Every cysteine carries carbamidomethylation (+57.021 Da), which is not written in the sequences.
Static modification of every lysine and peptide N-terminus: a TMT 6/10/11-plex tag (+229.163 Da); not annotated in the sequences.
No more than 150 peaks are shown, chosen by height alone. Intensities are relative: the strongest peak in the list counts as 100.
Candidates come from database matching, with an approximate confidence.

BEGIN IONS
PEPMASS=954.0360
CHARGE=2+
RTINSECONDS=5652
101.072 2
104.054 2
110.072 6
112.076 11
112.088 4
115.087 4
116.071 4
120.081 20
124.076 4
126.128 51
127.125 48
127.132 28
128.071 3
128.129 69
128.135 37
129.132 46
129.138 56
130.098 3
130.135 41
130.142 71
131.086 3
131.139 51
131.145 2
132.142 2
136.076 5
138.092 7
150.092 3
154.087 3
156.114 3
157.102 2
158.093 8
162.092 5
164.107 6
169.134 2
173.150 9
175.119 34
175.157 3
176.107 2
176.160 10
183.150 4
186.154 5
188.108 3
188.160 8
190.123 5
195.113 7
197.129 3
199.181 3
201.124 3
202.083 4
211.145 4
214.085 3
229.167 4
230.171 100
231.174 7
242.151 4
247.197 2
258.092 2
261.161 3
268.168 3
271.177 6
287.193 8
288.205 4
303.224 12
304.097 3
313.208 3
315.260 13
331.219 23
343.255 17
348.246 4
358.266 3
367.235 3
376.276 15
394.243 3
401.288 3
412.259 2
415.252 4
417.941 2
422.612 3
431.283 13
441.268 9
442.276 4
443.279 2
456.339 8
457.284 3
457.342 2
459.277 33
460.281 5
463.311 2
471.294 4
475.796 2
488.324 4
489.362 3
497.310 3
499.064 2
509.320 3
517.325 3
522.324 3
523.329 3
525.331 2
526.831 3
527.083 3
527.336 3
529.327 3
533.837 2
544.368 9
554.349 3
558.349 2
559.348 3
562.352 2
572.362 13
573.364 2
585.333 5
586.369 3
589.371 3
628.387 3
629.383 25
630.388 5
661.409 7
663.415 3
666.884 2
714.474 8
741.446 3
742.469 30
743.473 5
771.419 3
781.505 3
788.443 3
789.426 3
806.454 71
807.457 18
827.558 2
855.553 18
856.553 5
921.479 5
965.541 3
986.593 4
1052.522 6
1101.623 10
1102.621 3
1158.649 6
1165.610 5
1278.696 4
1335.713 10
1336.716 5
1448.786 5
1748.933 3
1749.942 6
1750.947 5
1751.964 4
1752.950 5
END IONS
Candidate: TQLGLLMDGFNSLLR 99%
Elemental formula: C82[13C]4H144N21[15N]O24S
Calculated monoisotopic mass: 1906.0549 Da
Share of listed intensity explained: 76%
Protein's organism: Mus musculus
Measured neutral mass: 1906.057 Da
Peaks accounted for:
230.171 intact tag
130.142 reporter ion
806.454 y7
128.129 reporter ion
129.138 reporter ion
131.139 reporter ion
126.128 reporter ion
127.125 reporter ion
129.132 reporter ion
130.135 reporter ion
128.135 reporter ion
175.119 y1
459.277 b2
742.469 b5
127.132 reporter ion
629.383 b4
331.219 b1
120.081 Imm-F
807.457 y7 isotope
855.553 b6
431.283 a2
572.362 b3
303.224 a1
1101.623 b8
1335.713 y12
544.368 a3
441.268 b2-H2O
158.093 y1-NH3
714.474 a5
231.174 intact tag isotope
271.177 y2-NH3
1052.522 y9
1158.649 b9
1165.610 y10
585.333 y5-NH3
743.473 b5 isotope
630.388 b4 isotope
460.281 b2 isotope
921.479 y8
1336.716 y12 isotope
1448.786 y13
856.553 b6 isotope
471.294 y4-NH3
288.205 y2
242.151 internal QL
202.083 internal NS
986.593 b7
488.324 y4
112.088 Imm-R-NH3
1278.696 y11
442.276 b2-H2O isotope
789.426 y7-NH3
788.443 y7-H2O
304.097 internal MDG
1102.621 b8 isotope
401.288 y3
201.124 internal SL
554.349 b3-H2O
573.364 b3 isotope
412.259 internal QLGL
132.142 reporter ion isotope
131.145 reporter ion
104.054 Imm-M
101.072 Imm-Q
827.558 a6

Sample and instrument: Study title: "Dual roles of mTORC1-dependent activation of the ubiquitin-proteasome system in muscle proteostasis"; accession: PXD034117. Organism of origin: Mus musculus. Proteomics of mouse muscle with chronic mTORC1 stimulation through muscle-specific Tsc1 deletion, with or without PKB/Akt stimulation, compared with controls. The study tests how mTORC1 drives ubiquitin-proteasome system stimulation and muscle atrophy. Sample conditions: material: skeletal muscle. The proteins had been digested by trypsin. Mass spectrometer: Q Exactive HF.